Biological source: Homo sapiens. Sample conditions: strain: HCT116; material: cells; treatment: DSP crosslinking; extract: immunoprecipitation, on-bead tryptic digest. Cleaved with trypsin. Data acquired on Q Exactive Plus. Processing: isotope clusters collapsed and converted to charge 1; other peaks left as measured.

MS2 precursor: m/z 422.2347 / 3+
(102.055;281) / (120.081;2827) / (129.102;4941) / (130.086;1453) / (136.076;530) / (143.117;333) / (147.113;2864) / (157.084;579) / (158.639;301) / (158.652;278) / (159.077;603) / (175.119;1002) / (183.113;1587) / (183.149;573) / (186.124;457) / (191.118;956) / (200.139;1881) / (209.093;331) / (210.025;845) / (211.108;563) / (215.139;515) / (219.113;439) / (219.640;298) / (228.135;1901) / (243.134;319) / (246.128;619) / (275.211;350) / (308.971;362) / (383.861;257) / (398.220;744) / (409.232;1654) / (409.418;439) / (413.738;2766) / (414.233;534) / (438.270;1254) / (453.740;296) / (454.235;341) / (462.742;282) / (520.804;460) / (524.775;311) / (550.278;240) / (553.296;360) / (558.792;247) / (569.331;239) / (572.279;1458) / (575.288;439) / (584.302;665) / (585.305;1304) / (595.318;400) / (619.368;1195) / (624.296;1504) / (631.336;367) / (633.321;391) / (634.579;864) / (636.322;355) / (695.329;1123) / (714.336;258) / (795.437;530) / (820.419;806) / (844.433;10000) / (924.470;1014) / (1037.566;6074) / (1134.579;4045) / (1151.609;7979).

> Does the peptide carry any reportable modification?
The answer is no.

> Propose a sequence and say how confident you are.
LNLENKDYKK (99%)

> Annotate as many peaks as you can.
immonium E: 102.06
y1-H2O: 129.10
y1-NH3: 130.09
immonium Y: 136.08
y1: 147.11
a2: 200.14
b2-NH3: 211.11
int. LE-CO: 215.14
y3++: 219.64
b2: 228.14
int. LE: 243.13
y2: 275.21
y6++: 398.22
y3: 438.27
y7-H2O++: 453.74
y7-NH3++: 454.24
y7++: 462.74
y4: 553.30
b5: 584.30
y6: 795.44
y7: 924.47
y8: 1037.57
y9-NH3: 1134.58
y9: 1151.61